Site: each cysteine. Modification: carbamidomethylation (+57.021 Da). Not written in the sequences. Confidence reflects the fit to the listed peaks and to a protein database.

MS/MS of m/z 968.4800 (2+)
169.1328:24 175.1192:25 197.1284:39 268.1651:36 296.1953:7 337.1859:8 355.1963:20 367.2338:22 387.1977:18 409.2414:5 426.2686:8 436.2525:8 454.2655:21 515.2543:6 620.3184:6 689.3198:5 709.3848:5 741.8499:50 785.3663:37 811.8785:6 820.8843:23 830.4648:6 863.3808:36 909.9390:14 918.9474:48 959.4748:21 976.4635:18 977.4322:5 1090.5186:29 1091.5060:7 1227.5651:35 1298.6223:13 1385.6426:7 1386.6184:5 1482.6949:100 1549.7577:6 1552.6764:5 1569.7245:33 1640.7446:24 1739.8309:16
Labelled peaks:
- 1482.69: y15
- 741.85: y15^2+
- 918.95: y19^2+
- 197.13: b2
- 785.37: y16^2+
- 268.17: PVA internal
- 863.38: y9
- 1227.57: y12
- 1569.72: y16
- 1090.52: y11
- 175.12: y1
- 169.13: a2
- 1640.74: y17
- 820.88: y17^2+
- 367.23: b4
- 454.27: b5
- 959.47: prec-H2O^2+
- 355.20: PVAS internal
- 976.46: y10
- 387.20: y3
- 1739.83: y18
- 909.94: y19-H2O^2+
- 1298.62: y13
- 436.25: b5-H2O
- 426.27: a5
- 296.20: b3
- 1385.64: y14
- 811.88: y17-H2O^2+
- 515.25: y5
- 1549.76: b17
- 620.32: PSAHNI internal
- 689.32: y7
- 709.38: b8
Call: VPVASPSAHNISSSSGAPDR
Reliability: firm, 99%
Elemental formula: C80H130N26O30 | Mass error: +0.4 ppm | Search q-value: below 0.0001 | Precursor neutral mass: 1934.945 Da | Stretches of unproven order: G16-A17, P18-D19

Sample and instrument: The sample was taken from Mus musculus. The sample: strain: Pkd1 flox/flox; Pax8rtTA; TetOCre; material: primary kidney cell culture; extract: anti-Anks3 immunoprecipitate, 75 kDa gel band. Proteins were digested with trypsin. Which instrument? Q Exactive Plus.